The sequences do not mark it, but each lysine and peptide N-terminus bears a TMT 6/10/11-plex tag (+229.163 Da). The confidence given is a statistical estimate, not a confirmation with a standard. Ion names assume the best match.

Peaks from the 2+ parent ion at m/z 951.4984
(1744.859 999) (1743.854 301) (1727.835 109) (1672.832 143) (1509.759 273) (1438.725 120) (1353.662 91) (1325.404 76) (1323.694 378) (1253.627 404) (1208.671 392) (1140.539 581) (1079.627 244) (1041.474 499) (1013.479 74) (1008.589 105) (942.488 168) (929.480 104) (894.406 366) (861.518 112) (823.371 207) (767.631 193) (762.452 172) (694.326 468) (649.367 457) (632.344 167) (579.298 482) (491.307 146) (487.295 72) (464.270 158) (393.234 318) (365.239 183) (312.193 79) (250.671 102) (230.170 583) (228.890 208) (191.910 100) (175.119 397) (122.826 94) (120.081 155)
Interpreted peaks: 175.119: y1 +R, 649.367: y5, 762.452: y6 +I, 861.518: y7 +V, 1008.589: y8 +F, 1079.627: y9 +A, 1208.671: y10 +E, 1323.694: y11 +D, 1438.725: y12 +N[+0.9840], 1509.759: y13 +A, 393.234: b1 +Y, 464.270: b2 +A, 579.298: b3 +N[+0.9840], 694.326: b4 +D, 823.371: b5 +E, 894.406: b6 +A, 1041.474: b7 +F, 1140.539: b8 +V, 1253.627: b9 +I, 632.344: y5-NH3, 365.239: a1, 1013.479: a7, 942.488: parent-H2O²⁺, 312.193: internal IPT, 120.081: imm F, 230.170: intact tag
Match: YAN[+0.9840]DEAFVIPTLYR
Assignment confidence: almost certain, 99%
Not ruled out: none close
Share of listed intensity explained: 73%
Bond coverage: 10 of 13
Residues whose order the peaks leave open: P10-Y13

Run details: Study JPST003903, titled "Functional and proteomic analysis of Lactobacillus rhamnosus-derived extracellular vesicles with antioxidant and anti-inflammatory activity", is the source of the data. Material from Lacticaseibacillus rhamnosus was analysed. The sample: strain: BS-Pro-8 (KCTC 15876BP); material: bacterial vesicles (extracellular vesicles and cell-derived vesicles, pooled); method: TMT 6-plex, nano-LC C18, Orbitrap Exploris 480; tmt channels: extracellular vesicles and cell-derived vesicles. Protease: trypsin. The experiment used HCD for fragmentation.